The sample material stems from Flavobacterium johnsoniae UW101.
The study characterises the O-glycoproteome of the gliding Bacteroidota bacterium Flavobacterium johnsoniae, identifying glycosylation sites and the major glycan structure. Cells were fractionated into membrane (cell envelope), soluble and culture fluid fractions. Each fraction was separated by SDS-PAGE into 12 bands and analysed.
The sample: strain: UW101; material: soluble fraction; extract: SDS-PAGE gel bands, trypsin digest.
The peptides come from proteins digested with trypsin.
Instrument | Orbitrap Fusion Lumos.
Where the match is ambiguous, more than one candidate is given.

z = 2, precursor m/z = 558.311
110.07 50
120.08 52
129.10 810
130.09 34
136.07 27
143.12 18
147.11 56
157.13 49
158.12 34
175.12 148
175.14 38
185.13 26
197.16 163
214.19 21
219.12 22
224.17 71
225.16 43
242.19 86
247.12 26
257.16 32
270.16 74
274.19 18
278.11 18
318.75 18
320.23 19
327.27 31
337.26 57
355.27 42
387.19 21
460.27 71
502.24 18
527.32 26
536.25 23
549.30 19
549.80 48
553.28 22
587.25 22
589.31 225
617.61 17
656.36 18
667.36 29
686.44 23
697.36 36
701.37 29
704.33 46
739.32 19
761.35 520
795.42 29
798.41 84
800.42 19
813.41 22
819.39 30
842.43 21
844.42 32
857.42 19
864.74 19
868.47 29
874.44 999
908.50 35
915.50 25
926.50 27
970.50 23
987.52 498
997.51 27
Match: KLIGDEWVR [very strong, 99%]
PTMs: none | Formula: C51H82N14O14 | Matched intensity: 59% | Taxon: Flavobacterium johnsoniae | Precursor neutral mass: 1114.607 Da | Order not fixed by the main ion series: none
Assignments: 874.44 -> y7; 761.35 -> y6; 987.52 -> y8; 589.31 -> y4; 175.12 -> y1; 242.19 -> b2; 224.17 -> b2-18; 460.27 -> y3; 337.26 -> b3-18; 549.80 -> precursor-17(2+); 704.33 -> y5; 225.16 -> b2-17; 355.27 -> b3; 257.16 -> y2-17; 327.27 -> a3; 527.32 -> b5; 970.50 -> y8-17; 842.43 -> b7; 214.19 -> a2; 857.42 -> y7-17; 549.30 -> precursor-18(2+); 274.19 -> y2; 656.36 -> b6